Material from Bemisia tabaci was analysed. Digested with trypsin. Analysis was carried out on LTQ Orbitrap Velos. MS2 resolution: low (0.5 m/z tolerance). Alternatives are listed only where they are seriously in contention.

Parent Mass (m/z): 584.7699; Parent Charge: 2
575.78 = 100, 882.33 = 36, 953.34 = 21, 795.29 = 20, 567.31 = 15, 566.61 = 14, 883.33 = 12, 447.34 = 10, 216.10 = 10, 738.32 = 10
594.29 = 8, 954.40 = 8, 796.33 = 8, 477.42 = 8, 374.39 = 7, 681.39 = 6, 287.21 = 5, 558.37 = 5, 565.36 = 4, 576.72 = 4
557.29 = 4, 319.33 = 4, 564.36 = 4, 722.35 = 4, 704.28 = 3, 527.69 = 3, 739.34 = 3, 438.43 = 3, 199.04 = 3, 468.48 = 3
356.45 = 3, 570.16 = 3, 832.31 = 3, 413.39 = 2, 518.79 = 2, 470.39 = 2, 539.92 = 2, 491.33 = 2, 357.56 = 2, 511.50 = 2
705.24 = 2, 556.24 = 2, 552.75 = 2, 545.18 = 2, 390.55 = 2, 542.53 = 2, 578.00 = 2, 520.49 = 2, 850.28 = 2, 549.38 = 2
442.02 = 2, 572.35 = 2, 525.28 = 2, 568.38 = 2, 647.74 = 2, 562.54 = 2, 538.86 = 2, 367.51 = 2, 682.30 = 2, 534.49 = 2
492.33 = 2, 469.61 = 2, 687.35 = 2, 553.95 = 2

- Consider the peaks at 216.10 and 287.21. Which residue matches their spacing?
  The gap amounts to 71.11; the matching residue is alanine (A) at residue mass 71.04.

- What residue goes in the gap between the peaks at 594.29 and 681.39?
  A gap of 87.10 fits serine (S), residue mass 87.03.

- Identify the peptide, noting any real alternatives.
  1) NTASGGSFGAGSR | 99%

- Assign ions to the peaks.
  b2-NH3+ 199.04, b2+ 216.10, b3+ 287.21, y3+ 319.33, y5+ 447.34, y11++ 477.42, b7-H2O+ 557.29, b7-NH3+ 558.37, precursor-H2O++ 575.78, y6+ 594.29, y7+ 681.39, y7+ 13C 682.30, b8-H2O+ 704.28, b8+ 722.35, y8+ 738.32, y8+ 13C 739.34, y9+ 795.29, y9+ 13C 796.33, b10-H2O+ 832.31, y10+ 882.33, y10+ 13C 883.33, y11+ 953.34, y11+ 13C 954.40